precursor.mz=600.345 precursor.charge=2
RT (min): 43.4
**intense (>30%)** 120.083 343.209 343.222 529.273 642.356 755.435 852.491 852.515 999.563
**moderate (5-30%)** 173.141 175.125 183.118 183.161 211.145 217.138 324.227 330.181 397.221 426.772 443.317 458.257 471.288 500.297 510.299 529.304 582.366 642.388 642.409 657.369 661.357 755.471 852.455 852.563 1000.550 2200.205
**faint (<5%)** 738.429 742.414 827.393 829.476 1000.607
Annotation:
343.209 → y3
529.273 → y5
642.356 → y6
755.435 → y7
852.491 → y8
999.563 → y9
738.429 → y7-NH3
330.181 → b3-H2O
211.145 → internal-PI
324.227 → internal-PIL
510.299 → internal-PILAD
120.083 → immonium F
1000.550 → y9 M+1
Best match: VTFPILADPAR, probability 99%
Chemical formula: C56H90N14O15; Calculated monoisotopic mass: 1198.6710 Da; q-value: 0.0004; Order taken from the database: V1-T2, A7-D8, P9-R11

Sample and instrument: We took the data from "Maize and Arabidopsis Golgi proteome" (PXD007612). Species in the dataset: Arabidopsis thaliana and Zea mays. Proteins were subjected to digestion with trypsin. Analysis was carried out on TripleTOF 5600.